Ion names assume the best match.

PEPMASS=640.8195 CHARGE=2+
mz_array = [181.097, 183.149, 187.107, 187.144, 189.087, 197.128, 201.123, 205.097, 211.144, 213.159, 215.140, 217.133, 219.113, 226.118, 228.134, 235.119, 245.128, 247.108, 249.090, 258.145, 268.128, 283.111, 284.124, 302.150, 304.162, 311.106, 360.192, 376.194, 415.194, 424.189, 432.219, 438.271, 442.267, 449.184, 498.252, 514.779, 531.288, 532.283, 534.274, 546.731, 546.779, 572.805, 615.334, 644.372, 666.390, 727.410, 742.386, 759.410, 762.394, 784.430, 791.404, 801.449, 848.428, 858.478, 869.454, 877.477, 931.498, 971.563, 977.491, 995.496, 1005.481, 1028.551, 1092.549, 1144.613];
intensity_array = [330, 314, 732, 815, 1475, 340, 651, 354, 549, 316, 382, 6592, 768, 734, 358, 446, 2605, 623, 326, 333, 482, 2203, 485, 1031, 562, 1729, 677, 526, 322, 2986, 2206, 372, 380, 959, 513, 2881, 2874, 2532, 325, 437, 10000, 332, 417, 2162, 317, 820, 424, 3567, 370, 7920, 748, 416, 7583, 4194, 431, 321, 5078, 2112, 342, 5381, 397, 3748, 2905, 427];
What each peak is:
y2 +ER: 304.162
y3 +Q: 432.219
y4 +V: 531.288
y5 +L: 644.372
y6 +M(ox): 791.404
y7 +G: 848.428
y8 +F: 995.496
y8++: 498.252
y9 +P: 1092.549
y9++: 546.779
b2 +ST: 189.087
y6-CH4SO: 727.410
y7-CH4SO: 784.430
y8-CH4SO: 931.498
y9-CH4SO: 1028.551
y9-CH4SO++: 514.779
b3-H2O: 268.128
b4-H2O: 415.194
a3: 258.145
int. PFG: 302.150
int. M(ox)LV: 360.192
int. PFGM(ox): 449.184
Sequence: STPFGM(ox)LVQER (prob. 0.99)
Monoisotopic mass: 1279.6231 Da | Intensity explained: 58% | Bond coverage: 8 of 10 | Organism: Chlorobaculum tepidum
Apparently also in the isolation window: M(ox)YLVNLGVSGGR/2 at m/z 641.33, with b2 311.106, y4 376.194, b3 424.189, y6 532.283, y8 759.410, y9 858.478, y10 971.563

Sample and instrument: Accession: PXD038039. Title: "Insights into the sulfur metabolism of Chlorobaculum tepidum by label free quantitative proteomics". Sampled organism(s): Chlorobaculum tepidum TLS. Sample conditions: material: whole cell lysate; time: 20 hours post incubation. Enzymatic digestion was performed using trypsin. MS/MS fragmentation: HCD.